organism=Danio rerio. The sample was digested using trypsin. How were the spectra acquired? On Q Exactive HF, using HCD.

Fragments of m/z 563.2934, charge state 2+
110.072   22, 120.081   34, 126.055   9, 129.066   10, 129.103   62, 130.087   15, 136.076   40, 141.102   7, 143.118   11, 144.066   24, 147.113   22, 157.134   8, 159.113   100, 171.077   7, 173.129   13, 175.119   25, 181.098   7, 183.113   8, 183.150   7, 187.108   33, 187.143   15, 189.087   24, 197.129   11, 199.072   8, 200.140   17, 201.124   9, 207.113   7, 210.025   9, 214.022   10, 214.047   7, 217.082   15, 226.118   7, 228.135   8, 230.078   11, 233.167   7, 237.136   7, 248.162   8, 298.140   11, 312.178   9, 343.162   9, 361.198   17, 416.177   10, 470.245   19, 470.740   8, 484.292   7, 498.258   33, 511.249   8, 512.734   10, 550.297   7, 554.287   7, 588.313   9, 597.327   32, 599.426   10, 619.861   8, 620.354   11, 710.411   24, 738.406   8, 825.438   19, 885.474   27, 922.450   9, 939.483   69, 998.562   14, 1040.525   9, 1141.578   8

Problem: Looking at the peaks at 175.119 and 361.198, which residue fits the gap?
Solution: The separation is 186.079, consistent with tryptophan (W) at residue mass 186.079.

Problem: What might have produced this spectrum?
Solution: {"SVNDLVHWR": "99%"}

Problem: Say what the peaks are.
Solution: 110.072 imm H, 159.113 a2, 175.119 y1, 187.108 b2, 230.078 internal ND, 237.136 internal VH, 343.162 internal NDL, 361.198 y2, 416.177 b4, 470.245 y7++, 498.258 y3, 511.249 b5-H2O, 554.287 precursor-H2O++, 597.327 y4, 710.411 y5, 825.438 y6, 922.450 y7-NH3, 939.483 y7

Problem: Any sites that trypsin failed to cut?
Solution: No missed cleavages.

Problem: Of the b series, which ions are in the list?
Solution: b2 and b4.